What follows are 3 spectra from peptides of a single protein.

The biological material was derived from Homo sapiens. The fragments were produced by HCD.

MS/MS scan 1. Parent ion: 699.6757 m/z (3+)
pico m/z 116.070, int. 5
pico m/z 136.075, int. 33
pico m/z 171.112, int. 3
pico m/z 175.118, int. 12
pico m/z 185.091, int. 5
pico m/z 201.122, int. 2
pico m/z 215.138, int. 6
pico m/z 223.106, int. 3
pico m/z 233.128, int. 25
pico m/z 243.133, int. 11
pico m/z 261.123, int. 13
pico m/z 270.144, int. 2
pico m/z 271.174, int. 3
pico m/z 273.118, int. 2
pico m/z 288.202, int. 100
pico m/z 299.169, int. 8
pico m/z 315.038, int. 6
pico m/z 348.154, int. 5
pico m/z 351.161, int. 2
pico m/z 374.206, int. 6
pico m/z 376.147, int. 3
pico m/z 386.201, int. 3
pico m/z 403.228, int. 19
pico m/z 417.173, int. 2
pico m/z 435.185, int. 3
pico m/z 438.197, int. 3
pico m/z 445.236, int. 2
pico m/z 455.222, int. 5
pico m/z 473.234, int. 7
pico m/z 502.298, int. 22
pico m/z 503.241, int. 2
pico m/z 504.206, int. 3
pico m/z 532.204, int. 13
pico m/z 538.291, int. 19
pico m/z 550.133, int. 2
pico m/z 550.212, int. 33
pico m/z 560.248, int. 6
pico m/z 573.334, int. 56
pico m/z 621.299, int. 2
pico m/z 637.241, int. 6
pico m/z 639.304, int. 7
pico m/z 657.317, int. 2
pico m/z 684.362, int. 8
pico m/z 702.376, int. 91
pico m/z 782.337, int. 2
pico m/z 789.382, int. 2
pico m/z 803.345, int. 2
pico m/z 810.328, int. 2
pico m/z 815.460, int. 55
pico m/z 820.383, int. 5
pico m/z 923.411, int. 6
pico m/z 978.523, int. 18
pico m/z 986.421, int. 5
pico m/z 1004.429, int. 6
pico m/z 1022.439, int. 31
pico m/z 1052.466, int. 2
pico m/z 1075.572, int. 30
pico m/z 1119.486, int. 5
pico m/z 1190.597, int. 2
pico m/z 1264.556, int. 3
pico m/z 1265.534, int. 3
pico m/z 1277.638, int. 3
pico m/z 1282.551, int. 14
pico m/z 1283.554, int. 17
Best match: IGQSSPSYSDPYLEAVDIR, firm
Ion assignments:
pico m/z 116.070, int. 5 ?
pico m/z 136.075, int. 33 Imm-Y
pico m/z 171.112, int. 3 b2
pico m/z 175.118, int. 12 y1
pico m/z 185.091, int. 5 internal SP
pico m/z 201.122, int. 2 ?
pico m/z 215.138, int. 6 internal LE-CO
pico m/z 223.106, int. 3 ?
pico m/z 233.128, int. 25 internal PY-CO
pico m/z 243.133, int. 11 internal LE
pico m/z 261.123, int. 13 internal PY
pico m/z 270.144, int. 2 ?
pico m/z 271.174, int. 3 a3
pico m/z 273.118, int. 2 internal GQS
pico m/z 288.202, int. 100 y2
pico m/z 299.169, int. 8 b3
pico m/z 315.038, int. 6 ?
pico m/z 348.154, int. 5 internal PSY
pico m/z 351.161, int. 2 ?
pico m/z 374.206, int. 6 internal PYL
pico m/z 376.147, int. 3 internal DPY
pico m/z 386.201, int. 3 b4
pico m/z 403.228, int. 19 y3
pico m/z 417.173, int. 2 ?
pico m/z 435.185, int. 3 internal SPSY
pico m/z 438.197, int. 3 ?
pico m/z 445.236, int. 2 a5
pico m/z 455.222, int. 5 b5-H2O
pico m/z 473.234, int. 7 b5
pico m/z 502.298, int. 22 y4
pico m/z 503.241, int. 2 ?
pico m/z 504.206, int. 3 ?
pico m/z 532.204, int. 13 ?
pico m/z 538.291, int. 19 y9 2+
pico m/z 550.133, int. 2 ?
pico m/z 550.212, int. 33 internal PSYSD
pico m/z 560.248, int. 6 ?
pico m/z 573.334, int. 56 y5
pico m/z 621.299, int. 2 ?
pico m/z 637.241, int. 6 ?
pico m/z 639.304, int. 7 b7-H2O
pico m/z 657.317, int. 2 b7
pico m/z 684.362, int. 8 y6-H2O
pico m/z 702.376, int. 91 y6
pico m/z 782.337, int. 2 ?
pico m/z 789.382, int. 2 ?
pico m/z 803.345, int. 2 ?
pico m/z 810.328, int. 2 ?
pico m/z 815.460, int. 55 y7
pico m/z 820.383, int. 5 b8
pico m/z 923.411, int. 6 ?
pico m/z 978.523, int. 18 y8
pico m/z 986.421, int. 5 ?
pico m/z 1004.429, int. 6 b10-H2O
pico m/z 1022.439, int. 31 b10
pico m/z 1052.466, int. 2 ?
pico m/z 1075.572, int. 30 y9
pico m/z 1119.486, int. 5 b11
pico m/z 1190.597, int. 2 y10
pico m/z 1264.556, int. 3 ?
pico m/z 1265.534, int. 3 b12-NH3
pico m/z 1277.638, int. 3 y11
pico m/z 1282.551, int. 14 b12
pico m/z 1283.554, int. 17 b12 isotope

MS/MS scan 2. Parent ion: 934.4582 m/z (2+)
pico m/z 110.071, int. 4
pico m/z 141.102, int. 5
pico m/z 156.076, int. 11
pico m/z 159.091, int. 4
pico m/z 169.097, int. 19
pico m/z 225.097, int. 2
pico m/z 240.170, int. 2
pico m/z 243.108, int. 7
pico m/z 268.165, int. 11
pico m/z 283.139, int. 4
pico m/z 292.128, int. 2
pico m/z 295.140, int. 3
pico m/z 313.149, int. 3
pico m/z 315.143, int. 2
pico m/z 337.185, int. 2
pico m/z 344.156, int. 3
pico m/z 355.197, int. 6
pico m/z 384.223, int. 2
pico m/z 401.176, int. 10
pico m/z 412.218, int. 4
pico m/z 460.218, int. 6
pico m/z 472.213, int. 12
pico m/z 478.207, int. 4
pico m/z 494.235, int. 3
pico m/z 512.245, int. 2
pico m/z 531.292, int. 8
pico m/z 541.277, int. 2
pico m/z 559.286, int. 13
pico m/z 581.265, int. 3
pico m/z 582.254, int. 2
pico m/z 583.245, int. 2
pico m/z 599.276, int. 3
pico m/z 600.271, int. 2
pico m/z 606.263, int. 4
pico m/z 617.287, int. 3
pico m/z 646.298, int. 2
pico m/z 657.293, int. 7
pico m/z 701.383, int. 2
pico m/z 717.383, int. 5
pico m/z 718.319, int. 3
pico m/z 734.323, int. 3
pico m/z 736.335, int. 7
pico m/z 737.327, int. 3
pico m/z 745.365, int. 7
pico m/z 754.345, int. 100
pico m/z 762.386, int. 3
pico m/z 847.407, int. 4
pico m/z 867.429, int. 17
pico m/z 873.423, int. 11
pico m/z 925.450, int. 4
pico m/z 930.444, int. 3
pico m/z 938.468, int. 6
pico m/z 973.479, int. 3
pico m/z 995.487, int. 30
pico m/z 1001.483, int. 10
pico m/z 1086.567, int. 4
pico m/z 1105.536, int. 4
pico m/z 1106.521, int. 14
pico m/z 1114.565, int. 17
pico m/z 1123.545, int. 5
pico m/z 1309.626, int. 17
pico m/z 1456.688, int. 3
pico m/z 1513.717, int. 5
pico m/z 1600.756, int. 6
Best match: PAVSGFWQGALPGQAGTSH, firm
Ion assignments:
pico m/z 110.071, int. 4 Imm-H
pico m/z 141.102, int. 5 a2
pico m/z 156.076, int. 11 y1
pico m/z 159.091, int. 4 Imm-W
pico m/z 169.097, int. 19 b2
pico m/z 225.097, int. 2 y2-H2O
pico m/z 240.170, int. 2 a3
pico m/z 243.108, int. 7 y2
pico m/z 268.165, int. 11 b3
pico m/z 283.139, int. 4 internal PGQ
pico m/z 292.128, int. 2 internal SGF
pico m/z 295.140, int. 3 ?
pico m/z 313.149, int. 3 ?
pico m/z 315.143, int. 2 internal WQ
pico m/z 337.185, int. 2 b4-H2O
pico m/z 344.156, int. 3 y3
pico m/z 355.197, int. 6 b4
pico m/z 384.223, int. 2 a5
pico m/z 401.176, int. 10 y4
pico m/z 412.218, int. 4 b5
pico m/z 460.218, int. 6 ?
pico m/z 472.213, int. 12 y5
pico m/z 478.207, int. 4 internal SGFW
pico m/z 494.235, int. 3 ?
pico m/z 512.245, int. 2 internal PGQAGT
pico m/z 531.292, int. 8 a6
pico m/z 541.277, int. 2 b6-H2O
pico m/z 559.286, int. 13 b6
pico m/z 581.265, int. 3 ?
pico m/z 582.254, int. 2 ?
pico m/z 583.245, int. 2 y6-NH3
pico m/z 599.276, int. 3 ?
pico m/z 600.271, int. 2 y6
pico m/z 606.263, int. 4 ?
pico m/z 617.287, int. 3 ?
pico m/z 646.298, int. 2 ?
pico m/z 657.293, int. 7 y7
pico m/z 701.383, int. 2 ?
pico m/z 717.383, int. 5 ?
pico m/z 718.319, int. 3 ?
pico m/z 734.323, int. 3 ?
pico m/z 736.335, int. 7 y8-H2O
pico m/z 737.327, int. 3 ?
pico m/z 745.365, int. 7 b7
pico m/z 754.345, int. 100 y8
pico m/z 762.386, int. 3 ?
pico m/z 847.407, int. 4 ?
pico m/z 867.429, int. 17 y9
pico m/z 873.423, int. 11 b8
pico m/z 925.450, int. 4 precursor-H2O 2+
pico m/z 930.444, int. 3 b9
pico m/z 938.468, int. 6 y10
pico m/z 973.479, int. 3 a10
pico m/z 995.487, int. 30 y11
pico m/z 1001.483, int. 10 b10
pico m/z 1086.567, int. 4 a11
pico m/z 1105.536, int. 4 y12-H2O
pico m/z 1106.521, int. 14 y12-NH3
pico m/z 1114.565, int. 17 b11
pico m/z 1123.545, int. 5 y12
pico m/z 1309.626, int. 17 y13
pico m/z 1456.688, int. 3 y14
pico m/z 1513.717, int. 5 y15
pico m/z 1600.756, int. 6 y16

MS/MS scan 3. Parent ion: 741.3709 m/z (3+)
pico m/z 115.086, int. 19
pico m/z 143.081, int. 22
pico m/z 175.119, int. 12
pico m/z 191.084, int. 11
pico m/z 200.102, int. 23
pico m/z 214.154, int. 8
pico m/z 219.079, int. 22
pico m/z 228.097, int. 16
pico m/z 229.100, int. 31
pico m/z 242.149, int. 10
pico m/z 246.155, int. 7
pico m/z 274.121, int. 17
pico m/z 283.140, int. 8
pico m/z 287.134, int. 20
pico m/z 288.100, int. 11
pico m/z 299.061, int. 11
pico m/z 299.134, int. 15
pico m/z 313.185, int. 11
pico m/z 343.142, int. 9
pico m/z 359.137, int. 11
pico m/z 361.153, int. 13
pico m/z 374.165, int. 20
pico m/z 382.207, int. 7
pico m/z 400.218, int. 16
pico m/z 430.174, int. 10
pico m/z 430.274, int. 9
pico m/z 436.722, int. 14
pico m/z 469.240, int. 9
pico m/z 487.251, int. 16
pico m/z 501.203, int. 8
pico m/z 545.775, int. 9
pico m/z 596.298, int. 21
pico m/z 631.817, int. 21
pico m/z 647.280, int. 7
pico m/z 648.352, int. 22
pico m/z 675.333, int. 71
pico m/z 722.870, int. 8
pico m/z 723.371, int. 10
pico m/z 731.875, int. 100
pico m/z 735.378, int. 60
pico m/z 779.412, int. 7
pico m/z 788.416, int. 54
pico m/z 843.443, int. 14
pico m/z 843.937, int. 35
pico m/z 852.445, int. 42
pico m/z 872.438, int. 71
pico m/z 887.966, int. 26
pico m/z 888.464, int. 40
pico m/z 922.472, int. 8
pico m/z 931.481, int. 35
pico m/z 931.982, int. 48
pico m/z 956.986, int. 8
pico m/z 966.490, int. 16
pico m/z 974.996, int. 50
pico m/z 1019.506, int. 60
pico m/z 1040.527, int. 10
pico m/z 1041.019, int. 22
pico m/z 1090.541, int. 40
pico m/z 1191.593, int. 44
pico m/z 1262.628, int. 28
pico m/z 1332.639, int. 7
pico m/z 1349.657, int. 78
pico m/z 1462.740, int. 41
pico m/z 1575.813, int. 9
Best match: AAMSSAQIISATAFHSSMALAR, firm
Ion assignments:
pico m/z 115.086, int. 19 a2
pico m/z 143.081, int. 22 b2
pico m/z 175.119, int. 12 y1
pico m/z 191.084, int. 11 internal MS-CO
pico m/z 200.102, int. 23 internal AQ
pico m/z 214.154, int. 8 internal QI-CO
pico m/z 219.079, int. 22 internal MS
pico m/z 228.097, int. 16 ?
pico m/z 229.100, int. 31 ?
pico m/z 242.149, int. 10 internal QI
pico m/z 246.155, int. 7 y2
pico m/z 274.121, int. 17 b3
pico m/z 283.140, int. 8 ?
pico m/z 287.134, int. 20 internal SAQ
pico m/z 288.100, int. 11 ?
pico m/z 299.061, int. 11 ?
pico m/z 299.134, int. 15 ?
pico m/z 313.185, int. 11 internal AQI
pico m/z 343.142, int. 9 b4-H2O
pico m/z 359.137, int. 11 ?
pico m/z 361.153, int. 13 b4
pico m/z 374.165, int. 20 internal SSAQ
pico m/z 382.207, int. 7 ?
pico m/z 400.218, int. 16 internal SAQI
pico m/z 430.174, int. 10 b5-H2O
pico m/z 430.274, int. 9 y4
pico m/z 436.722, int. 14 y8 2+
pico m/z 469.240, int. 9 ?
pico m/z 487.251, int. 16 ?
pico m/z 501.203, int. 8 ?
pico m/z 545.775, int. 9 y10 2+
pico m/z 596.298, int. 21 y11 2+
pico m/z 631.817, int. 21 y12 2+
pico m/z 647.280, int. 7 b7
pico m/z 648.352, int. 22 y6
pico m/z 675.333, int. 71 y13 2+
pico m/z 722.870, int. 8 y14-H2O 2+
pico m/z 723.371, int. 10 y14-H2O 2+ isotope
pico m/z 731.875, int. 100 y14 2+
pico m/z 735.378, int. 60 y7
pico m/z 779.412, int. 7 y15-H2O 2+
pico m/z 788.416, int. 54 y15 2+
pico m/z 843.443, int. 14 y16-H2O 2+
pico m/z 843.937, int. 35 y16-NH3 2+
pico m/z 852.445, int. 42 y16 2+
pico m/z 872.438, int. 71 y8
pico m/z 887.966, int. 26 y17 2+
pico m/z 888.464, int. 40 y17 2+ isotope
pico m/z 922.472, int. 8 y18-H2O 2+
pico m/z 931.481, int. 35 y18 2+
pico m/z 931.982, int. 48 y18 2+ isotope
pico m/z 956.986, int. 8 ?
pico m/z 966.490, int. 16 y19-NH3 2+
pico m/z 974.996, int. 50 y19 2+
pico m/z 1019.506, int. 60 y9
pico m/z 1040.527, int. 10 ?
pico m/z 1041.019, int. 22 ?
pico m/z 1090.541, int. 40 y10
pico m/z 1191.593, int. 44 y11
pico m/z 1262.628, int. 28 y12
pico m/z 1332.639, int. 7 ?
pico m/z 1349.657, int. 78 y13
pico m/z 1462.740, int. 41 y14
pico m/z 1575.813, int. 9 y15

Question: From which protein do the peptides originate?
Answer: Transcriptional enhancer factor TEF-3 (TEAD4, Q15561).

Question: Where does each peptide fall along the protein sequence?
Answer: AAMSSAQIISATAFHSSMALAR (131-152), PAVSGFWQGALPGQAGTSH (157-175), IGQSSPSYSDPYLEAVDIR (250-268).

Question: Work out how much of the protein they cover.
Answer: In residues: 60 of 434, or 14%.